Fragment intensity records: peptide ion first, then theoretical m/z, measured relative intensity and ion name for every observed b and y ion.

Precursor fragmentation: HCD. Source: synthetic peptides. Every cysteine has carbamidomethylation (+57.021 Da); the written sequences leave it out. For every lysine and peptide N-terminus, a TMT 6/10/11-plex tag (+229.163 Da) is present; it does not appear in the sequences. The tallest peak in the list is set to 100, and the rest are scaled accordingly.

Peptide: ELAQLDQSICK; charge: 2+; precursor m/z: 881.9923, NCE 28
mz:359.213 ab:80 <b1>
mz:376.276 ab:40 <y1>
mz:472.297 ab:80 <b2>
mz:536.306 ab:80 <y2>
mz:543.334 ab:80 <b3>
mz:649.390 ab:20 <y3>
mz:671.393 ab:80 <b4>
mz:736.422 ab:40 <y4>
mz:784.477 ab:40 <b5>
mz:864.481 ab:100 <y5>
mz:899.504 ab:100 <b6>
mz:979.508 ab:40 <y6>
mz:1092.592 ab:40 <y7>
mz:1291.688 ab:20 <y9>

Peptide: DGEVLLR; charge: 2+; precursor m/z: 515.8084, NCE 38
mz:175.119 ab:100 <y1>
mz:288.203 ab:6 <y2>
mz:345.197 ab:14 <b1>
mz:401.287 ab:4 <y3>
mz:402.219 ab:4 <b2>
mz:500.355 ab:20 <y4>
mz:531.261 ab:61 <b3>
mz:630.330 ab:85 <b4>
mz:686.420 ab:48 <y6>
mz:743.414 ab:65 <b5>
mz:856.498 ab:13 <b6>

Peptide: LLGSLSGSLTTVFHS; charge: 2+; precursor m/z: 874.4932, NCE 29
mz:243.109 ab:100 <y2>
mz:343.254 ab:20 <b1>
mz:390.177 ab:70 <y3>
mz:456.338 ab:20 <b2>
mz:489.246 ab:15 <y4>
mz:513.360 ab:10 <b3>
mz:691.341 ab:10 <y6>
mz:713.476 ab:20 <b5>
mz:821.972 ab:95 <b14^2>
mz:857.529 ab:10 <b7>
mz:944.561 ab:20 <b8>
mz:1057.646 ab:20 <b9>
mz:1158.693 ab:15 <b10>
mz:1259.741 ab:25 <b11>
mz:1292.648 ab:10 <y13>
mz:1358.809 ab:55 <b12>
mz:1405.732 ab:15 <y14>
mz:1505.878 ab:60 <b13>

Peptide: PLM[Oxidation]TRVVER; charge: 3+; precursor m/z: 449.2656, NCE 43
mz:175.119 ab:100 <y1>
mz:304.162 ab:15 <y2>
mz:327.223 ab:5 <b1>
mz:329.703 ab:35 <y5^2>
mz:380.227 ab:18 <y6^2>
mz:403.230 ab:35 <y3>
mz:422.749 ab:6 <b5^2>
mz:440.307 ab:53 <b2>
mz:472.283 ab:3 <b6^2>
mz:502.298 ab:39 <y4>
mz:586.339 ab:1 <b8^2>
mz:587.342 ab:5 <b3>

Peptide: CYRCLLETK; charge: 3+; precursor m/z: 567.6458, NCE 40
mz:355.186 ab:45 <b3^2>
mz:376.276 ab:90 <y1>
mz:390.201 ab:55 <b1>
mz:435.202 ab:22 <b4^2>
mz:477.323 ab:97 <y2>
mz:491.744 ab:20 <b5^2>
mz:548.286 ab:21 <b6^2>
mz:553.264 ab:28 <b2>
mz:606.366 ab:100 <y3>
mz:612.807 ab:39 <b7^2>
mz:656.368 ab:9 <y8^2>
mz:663.331 ab:12 <b8^2>
mz:709.365 ab:9 <b3>
mz:719.450 ab:52 <y4>
mz:832.534 ab:21 <y5>
mz:982.480 ab:7 <b5>
mz:992.565 ab:17 <y6>
mz:1095.564 ab:8 <b6>
mz:1224.607 ab:15 <b7>

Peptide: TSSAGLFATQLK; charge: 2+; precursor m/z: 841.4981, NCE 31
mz:331.218 ab:15 <b1>
mz:376.276 ab:100 <y1>
mz:418.250 ab:8 <b2>
mz:489.360 ab:22 <y2>
mz:505.282 ab:9 <b3>
mz:576.319 ab:18 <b4>
mz:617.418 ab:14 <y3>
mz:633.341 ab:16 <b5>
mz:718.466 ab:24 <y4>
mz:746.425 ab:31 <b6>
mz:789.503 ab:23 <y5>
mz:893.493 ab:20 <b7>
mz:936.572 ab:33 <y6>
mz:964.530 ab:21 <b8>
mz:1049.656 ab:8 <y7>
mz:1065.578 ab:11 <b9>
mz:1106.677 ab:20 <y8>
mz:1177.714 ab:10 <y9>
mz:1193.636 ab:18 <b10>
mz:1264.746 ab:11 <y10>
mz:1306.720 ab:23 <b11>
mz:1351.778 ab:19 <y11>

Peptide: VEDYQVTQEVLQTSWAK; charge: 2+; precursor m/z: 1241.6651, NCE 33
mz:329.239 ab:35 <b1>
mz:376.276 ab:59 <y1>
mz:447.313 ab:47 <y2>
mz:458.281 ab:28 <b2>
mz:573.308 ab:100 <b3>
mz:633.392 ab:29 <y3>
mz:720.424 ab:40 <y4>
mz:736.371 ab:28 <b4>
mz:821.472 ab:45 <y5>
mz:864.430 ab:63 <b5>
mz:949.530 ab:32 <y6>
mz:963.498 ab:53 <b6>
mz:1062.615 ab:38 <y7>
mz:1064.546 ab:20 <b7>
mz:1161.683 ab:17 <y8>
mz:1192.605 ab:13 <b8>
mz:1290.725 ab:14 <y9>
mz:1321.647 ab:23 <b9>
mz:1418.784 ab:9 <y10>
mz:1420.716 ab:19 <b10>
mz:1519.832 ab:18 <y11>
mz:1533.800 ab:11 <b11>
mz:1618.900 ab:5 <y12>
mz:1661.858 ab:5 <b12>
mz:1746.959 ab:3 <y13>
mz:1910.022 ab:5 <y14>

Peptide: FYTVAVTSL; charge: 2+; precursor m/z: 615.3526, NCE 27
mz:132.102 ab:11 <y1>
mz:219.134 ab:56 <y2>
mz:320.182 ab:26 <y3>
mz:419.250 ab:4 <y4>
mz:540.302 ab:3 <b2>
mz:641.350 ab:11 <b3>
mz:740.418 ab:44 <b4>
mz:811.455 ab:100 <b5>
mz:910.524 ab:73 <b6>
mz:1011.571 ab:24 <b7>

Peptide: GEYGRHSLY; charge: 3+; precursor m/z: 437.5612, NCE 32
mz:182.081 ab:30 <y1>
mz:287.192 ab:3 <b1>
mz:295.165 ab:4 <y2>
mz:396.714 ab:32 <b5^2>
mz:416.234 ab:17 <b2>
mz:465.243 ab:48 <b6^2>
mz:508.759 ab:100 <b7^2>
mz:565.301 ab:25 <b8^2>
mz:579.298 ab:3 <b3>
mz:636.319 ab:5 <b4>
mz:732.379 ab:4 <y6>
mz:792.420 ab:11 <b5>
mz:895.442 ab:1 <y7>

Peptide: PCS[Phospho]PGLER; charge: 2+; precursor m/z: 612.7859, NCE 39
mz:175.119 ab:70 <y1>
mz:304.162 ab:7 <y2>
mz:417.246 ab:4 <y3>
mz:487.254 ab:15 <b2>
mz:571.320 ab:100 <y5>
mz:808.326 ab:3 <b5>
mz:1050.453 ab:3 <b7>

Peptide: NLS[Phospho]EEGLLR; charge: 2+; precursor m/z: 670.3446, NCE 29
mz:175.119 ab:100 <y1>
mz:288.203 ab:22 <y2>
mz:344.213 ab:47 <b1>
mz:401.287 ab:11 <y3>
mz:457.297 ab:24 <b2>
mz:458.309 ab:88 <y4>
mz:587.351 ab:49 <y5>
mz:716.394 ab:50 <y6>
mz:882.381 ab:13 <b5>
mz:883.392 ab:13 <y7>
mz:939.402 ab:11 <b6>
mz:1052.486 ab:14 <b7>
mz:1165.570 ab:12 <b8>